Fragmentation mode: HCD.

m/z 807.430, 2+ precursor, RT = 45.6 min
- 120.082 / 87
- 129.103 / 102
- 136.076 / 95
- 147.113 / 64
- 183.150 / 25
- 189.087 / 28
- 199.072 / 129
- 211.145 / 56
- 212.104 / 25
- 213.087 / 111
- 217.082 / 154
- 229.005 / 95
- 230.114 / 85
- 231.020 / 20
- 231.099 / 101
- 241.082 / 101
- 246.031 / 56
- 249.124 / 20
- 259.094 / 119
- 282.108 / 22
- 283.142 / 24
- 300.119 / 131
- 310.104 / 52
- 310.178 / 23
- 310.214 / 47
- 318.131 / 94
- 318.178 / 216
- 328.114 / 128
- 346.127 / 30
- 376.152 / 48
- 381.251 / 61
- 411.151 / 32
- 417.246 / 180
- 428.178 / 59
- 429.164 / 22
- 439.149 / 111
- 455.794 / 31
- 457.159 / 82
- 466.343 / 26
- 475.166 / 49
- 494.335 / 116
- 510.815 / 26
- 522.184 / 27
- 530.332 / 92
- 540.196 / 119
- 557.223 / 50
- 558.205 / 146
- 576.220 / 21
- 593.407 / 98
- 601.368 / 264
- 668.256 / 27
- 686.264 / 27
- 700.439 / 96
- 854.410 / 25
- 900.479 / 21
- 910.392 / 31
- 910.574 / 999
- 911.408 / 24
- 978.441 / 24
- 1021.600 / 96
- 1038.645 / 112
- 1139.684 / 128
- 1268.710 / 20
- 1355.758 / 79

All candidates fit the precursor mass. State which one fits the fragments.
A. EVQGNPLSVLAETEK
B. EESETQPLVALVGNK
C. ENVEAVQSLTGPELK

B - EESETQPLVALVGNK. Matches among the b and y ions: 1 for A, 16 for B and 1 for C.

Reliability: high, 90%
Ion assignments: 129.103 -> y1-H2O, 147.113 -> y1, 183.150 -> int(PL-CO), 189.087 -> int(ES-CO), 199.072 -> int(ES-H2O), 211.145 -> int(PL), 212.104 -> int(TQ-H2O), 217.082 -> int(ES), 230.114 -> int(TQ), 231.099 -> a2, 241.082 -> b2-H2O, 259.094 -> b2, 310.214 -> int(PLV), 318.131 -> a3, 318.178 -> y3, 328.114 -> b3-H2O, 346.127 -> b3, 381.251 -> int(PLVA), 417.246 -> y4, 455.794 -> y9^2, 457.159 -> b4-H2O, 475.166 -> b4, 494.335 -> int(PLVAL), 530.332 -> y5, 558.205 -> b5-H2O, 576.220 -> b5, 593.407 -> int(PLVALV), 601.368 -> y6, 686.264 -> b6-H2O, 700.439 -> y7, 910.574 -> y9, 1021.600 -> y10-NH3, 1038.645 -> y10, 1139.684 -> y11, 1268.710 -> y12, 1355.758 -> y13